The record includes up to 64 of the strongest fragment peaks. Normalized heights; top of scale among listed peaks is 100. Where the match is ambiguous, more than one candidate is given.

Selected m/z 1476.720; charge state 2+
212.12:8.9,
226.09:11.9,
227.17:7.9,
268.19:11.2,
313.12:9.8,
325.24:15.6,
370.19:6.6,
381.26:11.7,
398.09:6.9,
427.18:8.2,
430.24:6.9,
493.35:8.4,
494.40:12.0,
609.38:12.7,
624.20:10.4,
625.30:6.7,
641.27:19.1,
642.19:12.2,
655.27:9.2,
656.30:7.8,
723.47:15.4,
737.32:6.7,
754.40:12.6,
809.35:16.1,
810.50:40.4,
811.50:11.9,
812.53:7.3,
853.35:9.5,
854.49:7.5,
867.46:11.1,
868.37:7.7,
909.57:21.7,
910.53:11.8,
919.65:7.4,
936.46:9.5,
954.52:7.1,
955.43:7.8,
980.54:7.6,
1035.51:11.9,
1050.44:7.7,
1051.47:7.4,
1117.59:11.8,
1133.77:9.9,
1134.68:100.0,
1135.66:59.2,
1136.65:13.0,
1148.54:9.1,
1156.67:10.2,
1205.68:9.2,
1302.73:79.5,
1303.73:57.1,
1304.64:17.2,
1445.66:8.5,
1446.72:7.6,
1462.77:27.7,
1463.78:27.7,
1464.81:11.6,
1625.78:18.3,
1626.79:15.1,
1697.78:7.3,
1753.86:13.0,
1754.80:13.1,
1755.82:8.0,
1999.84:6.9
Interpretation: LLEGDGGPNTGGMGAYC(cam)PAPQVSNDLLLK(+8), probability 0.99
PTMs: carbamidomethylation on C17 and a heavy SILAC label on K29; Bonds covered: 16 of 28; Protein: Trifunctional purine biosynthetic protein adenosine-3 (GART, P22102); Location: 221-249; Species: Homo sapiens; Observed mass: 2951.425 Da
Ions assigned: {"b2": 227.17, "y2": 268.19, "y3": 381.26, "y4": 494.40, "y5": 609.38, "b7-H2O": 624.20, "y6": 723.47, "y7": 810.50, "y7 M+1": 811.50, "b9": 853.35, "y8": 909.57, "y8 M+1": 910.53, "b10-H2O": 936.46, "b10": 954.52, "b12-H2O": 1050.44, "y10-NH3": 1117.59, "y10": 1134.68, "y10 M+1": 1135.66, "y11": 1205.68, "y12": 1302.73, "y12 M+1": 1303.73, "y13-NH3": 1445.66, "y13-NH3 M+1": 1446.72, "y13": 1462.77, "y13 M+1": 1463.78, "y14": 1625.78, "y14 M+1": 1626.79, "y16": 1753.86, "y16 M+1": 1754.80}

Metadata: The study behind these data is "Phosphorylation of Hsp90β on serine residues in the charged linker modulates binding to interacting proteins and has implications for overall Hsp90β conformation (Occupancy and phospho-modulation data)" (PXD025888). Species of origin: Homo sapiens. Run on Orbitrap Fusion. Fragment masses are of low resolution, good to about 0.5 m/z.